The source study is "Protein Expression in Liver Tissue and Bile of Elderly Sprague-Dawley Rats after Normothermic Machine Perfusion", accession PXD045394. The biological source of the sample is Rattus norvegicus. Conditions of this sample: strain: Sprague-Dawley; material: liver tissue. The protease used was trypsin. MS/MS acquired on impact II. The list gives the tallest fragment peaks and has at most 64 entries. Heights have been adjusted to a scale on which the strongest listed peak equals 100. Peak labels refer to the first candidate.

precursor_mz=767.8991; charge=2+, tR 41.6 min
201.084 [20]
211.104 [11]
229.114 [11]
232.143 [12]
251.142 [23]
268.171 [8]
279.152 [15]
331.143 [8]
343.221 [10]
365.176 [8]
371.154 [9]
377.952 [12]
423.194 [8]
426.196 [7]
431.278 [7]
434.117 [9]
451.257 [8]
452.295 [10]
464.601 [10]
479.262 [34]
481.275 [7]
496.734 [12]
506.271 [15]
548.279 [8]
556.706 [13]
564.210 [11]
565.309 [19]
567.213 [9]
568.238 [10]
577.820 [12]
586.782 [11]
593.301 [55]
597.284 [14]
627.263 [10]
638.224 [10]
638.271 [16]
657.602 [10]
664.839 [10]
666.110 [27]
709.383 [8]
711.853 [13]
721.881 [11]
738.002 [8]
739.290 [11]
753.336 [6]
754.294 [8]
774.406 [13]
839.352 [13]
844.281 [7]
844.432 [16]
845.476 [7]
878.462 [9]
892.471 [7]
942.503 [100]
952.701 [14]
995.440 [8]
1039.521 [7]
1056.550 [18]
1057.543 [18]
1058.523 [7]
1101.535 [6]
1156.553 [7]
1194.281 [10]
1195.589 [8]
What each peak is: 232.14 y2, 774.41 y7, 942.50 y9, 1056.55 y10, 229.11 b2, 479.26 b4, 593.30 b5, 1039.52 y10-NH3, 211.10 b2-H2O, 844.43 b8-H2O, 565.31 a5
ID: IDIHNPATNEVVGR
Probability correct: 0.80
Other contenders: none found